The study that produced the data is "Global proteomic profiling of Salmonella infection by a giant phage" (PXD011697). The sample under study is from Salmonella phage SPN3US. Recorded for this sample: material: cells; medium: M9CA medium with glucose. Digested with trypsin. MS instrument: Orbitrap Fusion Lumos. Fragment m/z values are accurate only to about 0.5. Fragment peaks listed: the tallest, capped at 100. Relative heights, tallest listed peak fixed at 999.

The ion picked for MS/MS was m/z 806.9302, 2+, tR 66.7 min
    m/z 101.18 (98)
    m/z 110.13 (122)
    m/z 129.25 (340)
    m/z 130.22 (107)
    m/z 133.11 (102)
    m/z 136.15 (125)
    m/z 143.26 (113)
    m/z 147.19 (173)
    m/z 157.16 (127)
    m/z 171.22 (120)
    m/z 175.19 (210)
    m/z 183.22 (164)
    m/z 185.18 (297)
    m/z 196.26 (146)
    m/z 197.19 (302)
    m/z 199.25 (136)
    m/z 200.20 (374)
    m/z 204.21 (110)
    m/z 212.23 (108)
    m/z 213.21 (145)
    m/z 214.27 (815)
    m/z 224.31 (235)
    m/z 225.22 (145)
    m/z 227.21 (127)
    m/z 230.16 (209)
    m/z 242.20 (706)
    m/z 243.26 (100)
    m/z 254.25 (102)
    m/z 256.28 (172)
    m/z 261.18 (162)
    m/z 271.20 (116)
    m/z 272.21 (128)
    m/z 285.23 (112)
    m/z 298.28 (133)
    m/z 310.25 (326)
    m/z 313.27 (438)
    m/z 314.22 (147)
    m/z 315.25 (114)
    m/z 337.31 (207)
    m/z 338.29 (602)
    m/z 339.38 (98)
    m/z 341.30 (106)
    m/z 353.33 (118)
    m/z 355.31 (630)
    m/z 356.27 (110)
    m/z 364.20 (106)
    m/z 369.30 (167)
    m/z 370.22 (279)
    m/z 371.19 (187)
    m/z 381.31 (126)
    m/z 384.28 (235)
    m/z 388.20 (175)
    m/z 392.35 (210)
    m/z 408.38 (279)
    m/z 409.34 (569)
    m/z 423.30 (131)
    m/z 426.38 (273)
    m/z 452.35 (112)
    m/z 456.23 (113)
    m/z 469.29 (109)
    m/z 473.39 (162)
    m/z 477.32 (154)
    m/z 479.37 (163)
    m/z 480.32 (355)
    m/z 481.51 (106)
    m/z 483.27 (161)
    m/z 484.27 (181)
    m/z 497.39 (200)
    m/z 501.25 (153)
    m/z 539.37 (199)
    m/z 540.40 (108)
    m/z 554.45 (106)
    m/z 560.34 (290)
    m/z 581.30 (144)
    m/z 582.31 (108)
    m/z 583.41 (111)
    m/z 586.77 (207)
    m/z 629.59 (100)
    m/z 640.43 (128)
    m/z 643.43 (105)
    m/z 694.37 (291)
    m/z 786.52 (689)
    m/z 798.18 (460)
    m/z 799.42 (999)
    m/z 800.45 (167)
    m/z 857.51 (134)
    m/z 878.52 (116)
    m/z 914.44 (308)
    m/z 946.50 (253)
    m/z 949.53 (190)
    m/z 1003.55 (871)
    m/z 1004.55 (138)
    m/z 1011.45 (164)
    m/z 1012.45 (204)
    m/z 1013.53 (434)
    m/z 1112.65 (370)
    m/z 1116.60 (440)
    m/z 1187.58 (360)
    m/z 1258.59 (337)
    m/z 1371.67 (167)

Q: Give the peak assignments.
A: 147.19 is y(1), 310.25 is y(2), 423.30 is y(3), 560.34 is y(4), 786.52 is y(6), 946.50 is y(7), 1003.55 is y(8), 1116.60 is y(9), 1187.58 is y(10), 1258.59 is y(11), 1371.67 is y(12), 242.20 is b(2), 355.31 is b(3), 426.38 is b(4), 497.39 is b(5), 129.25 is y(1)-H2O, 337.31 is b(3)-H2O, 338.29 is b(3)-NH3, 408.38 is b(4)-H2O, 409.34 is b(4)-NH3, 479.37 is b(5)-H2O, 480.32 is b(5)-NH3, 101.18 is a(1), 214.27 is a(2), 469.29 is a(5), 798.18 is p-H2O^2, 110.13 is Imm-H, 136.15 is Imm-Y, 356.27 is b(3) isotope, 481.51 is b(5)-NH3 isotope, 1004.55 is y(8) isotope

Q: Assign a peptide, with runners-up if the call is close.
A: {"QLLAALGC(cam)PEHLYK": "99%"}